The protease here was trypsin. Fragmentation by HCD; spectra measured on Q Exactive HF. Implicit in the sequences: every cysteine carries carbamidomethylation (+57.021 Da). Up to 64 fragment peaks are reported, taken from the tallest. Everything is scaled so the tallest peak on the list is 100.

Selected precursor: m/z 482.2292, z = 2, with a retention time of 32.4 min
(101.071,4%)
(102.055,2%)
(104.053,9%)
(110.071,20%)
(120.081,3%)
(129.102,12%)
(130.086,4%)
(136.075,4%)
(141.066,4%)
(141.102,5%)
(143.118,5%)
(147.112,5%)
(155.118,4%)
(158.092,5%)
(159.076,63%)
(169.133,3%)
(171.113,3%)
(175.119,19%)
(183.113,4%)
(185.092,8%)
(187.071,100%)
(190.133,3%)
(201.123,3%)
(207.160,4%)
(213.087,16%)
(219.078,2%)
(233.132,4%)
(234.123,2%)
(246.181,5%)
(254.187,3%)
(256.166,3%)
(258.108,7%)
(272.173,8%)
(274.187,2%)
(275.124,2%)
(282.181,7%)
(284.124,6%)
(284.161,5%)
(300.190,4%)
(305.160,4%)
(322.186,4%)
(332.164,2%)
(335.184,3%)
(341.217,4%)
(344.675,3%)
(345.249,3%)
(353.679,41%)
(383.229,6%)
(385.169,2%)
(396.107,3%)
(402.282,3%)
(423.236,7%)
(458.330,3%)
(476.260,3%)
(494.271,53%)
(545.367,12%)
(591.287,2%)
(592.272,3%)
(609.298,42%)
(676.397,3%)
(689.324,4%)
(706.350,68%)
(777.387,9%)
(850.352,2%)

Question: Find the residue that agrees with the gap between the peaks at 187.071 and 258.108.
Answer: The distance between the peaks is 71.037, which fits the residue mass of alanine (A), 71.037.

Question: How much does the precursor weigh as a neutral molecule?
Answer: Multiplying (m/z − 1.00728) by 2 gives a neutral mass of 962.444 Da.

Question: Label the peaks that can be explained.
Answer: 175.119 = y1, 322.186 = y2, 423.236 = y3, 494.271 = y4, 609.298 = y5, 706.350 = y6, 353.679 = y6++, 777.387 = y7, 187.071 = b2, 258.108 = b3, 158.092 = y1-NH3, 305.160 = y2-NH3, 476.260 = y4-H2O, 591.287 = y5-H2O, 592.272 = y5-NH3, 689.324 = y6-NH3, 344.675 = y6-H2O++, 159.076 = a2, 185.092 = PD-CO internal, 213.087 = PD internal, 284.124 = APD internal, 385.169 = PDAT internal, 120.081 = Imm-F

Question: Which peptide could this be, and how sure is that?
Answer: DAAPDATFR - secure, 99%

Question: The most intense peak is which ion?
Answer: The identity of the m/z 187.071 peak is b2: the first 2 residues (DA), charge 1+.